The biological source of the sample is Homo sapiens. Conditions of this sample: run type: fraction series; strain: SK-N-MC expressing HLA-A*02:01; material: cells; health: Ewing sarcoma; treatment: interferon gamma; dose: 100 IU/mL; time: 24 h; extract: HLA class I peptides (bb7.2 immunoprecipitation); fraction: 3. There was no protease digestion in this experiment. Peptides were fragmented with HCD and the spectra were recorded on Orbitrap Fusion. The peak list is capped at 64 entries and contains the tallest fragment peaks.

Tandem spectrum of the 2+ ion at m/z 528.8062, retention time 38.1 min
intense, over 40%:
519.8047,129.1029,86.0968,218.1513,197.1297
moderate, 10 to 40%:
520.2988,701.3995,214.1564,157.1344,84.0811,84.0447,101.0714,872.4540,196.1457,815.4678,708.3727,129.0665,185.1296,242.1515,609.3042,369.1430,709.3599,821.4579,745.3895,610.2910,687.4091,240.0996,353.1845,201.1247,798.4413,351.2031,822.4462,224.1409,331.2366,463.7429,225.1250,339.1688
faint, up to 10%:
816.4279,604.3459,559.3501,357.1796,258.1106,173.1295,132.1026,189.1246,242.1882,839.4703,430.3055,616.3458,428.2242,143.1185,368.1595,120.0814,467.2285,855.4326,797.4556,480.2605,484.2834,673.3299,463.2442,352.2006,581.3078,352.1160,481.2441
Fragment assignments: E-H2O immonium 84.0447, K-NH3 immonium 84.0811, L/I immonium 86.0968, a1 101.0714, y2-NH3 201.1247, a2 214.1564, y2 218.1513, b2-H2O 224.1409, b2-NH3 225.1250, internal QE-H2O 240.0996, b2 242.1515, internal IK 242.1882, internal QE 258.1106, y3 331.2366, internal QEV-H2O 339.1688, b3-H2O 352.2006, b3-NH3 353.1845, internal QEV 357.1796, y4 430.3055, b4-H2O 480.2605, b4-NH3 481.2441, b8++ 484.2834, parent-H2O++ 519.8047, parent-NH3++ 520.2988, y5 559.3501, b5-H2O 609.3042, b5-NH3 610.2910, y6 687.4091, b6-H2O 708.3727, b6-NH3 709.3599, y7-H2O 797.4556, y7-NH3 798.4413, y7 815.4678, b7-H2O 821.4579, b7-NH3 822.4462, b7 839.4703
Leading candidate: QIQQEVIKA
Estimated confidence: firm
Close rivals: n/a
Elemental formula: C46H81N13O15
Calculated monoisotopic mass: 1055.5975 Da
Precursor mass error: +0.3 ppm
Explained intensity: 60%
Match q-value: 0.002
Source protein: Protein C10 (C12orf57, Q99622)
Location: 60-68
Protein's organism: Homo sapiens
Neutral mass: 1055.598 Da